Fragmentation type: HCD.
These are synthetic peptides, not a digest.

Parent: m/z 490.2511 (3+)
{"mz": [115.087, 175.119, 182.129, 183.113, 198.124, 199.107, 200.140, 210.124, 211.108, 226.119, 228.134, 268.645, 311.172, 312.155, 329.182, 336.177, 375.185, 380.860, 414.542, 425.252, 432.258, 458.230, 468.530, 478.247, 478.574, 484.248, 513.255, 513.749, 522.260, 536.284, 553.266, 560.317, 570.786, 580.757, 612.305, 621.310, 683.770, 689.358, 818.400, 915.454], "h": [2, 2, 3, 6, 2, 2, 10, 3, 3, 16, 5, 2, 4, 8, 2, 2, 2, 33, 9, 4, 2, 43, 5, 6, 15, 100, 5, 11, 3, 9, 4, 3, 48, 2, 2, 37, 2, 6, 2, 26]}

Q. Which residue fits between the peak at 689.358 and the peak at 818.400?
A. The match is glutamate (E): gap 129.042, residue mass 129.043.

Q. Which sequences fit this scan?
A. QVTPQPEEQKER - very high, 99%

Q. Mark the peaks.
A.
  175.12 y1 +R
  432.26 y3 +KE
  560.32 y4 +Q
  689.36 y5 +E
  818.40 y6 +E
  915.45 y7 +P
  458.23 y7 2+
  522.26 y8 2+ +Q
  570.79 y9 2+ +P
  380.86 y9 3+
  621.31 y10 2+ +T
  414.54 y10 3+
  228.13 b2 +QV
  329.18 b3 +T
  336.18 y5-H2O 2+
  513.26 y8-H2O 2+
  513.75 y8-NH3 2+
  612.31 y10-H2O 2+
  210.12 b2-H2O
  211.11 b2-NH3
  311.17 b3-H2O
  312.16 b3-NH3
  536.28 b5-H2O
  200.14 a2
  484.25 prec-H2O 3+
  198.12 internal-PQ-CO
  199.11 internal-TP
  226.12 internal-PQ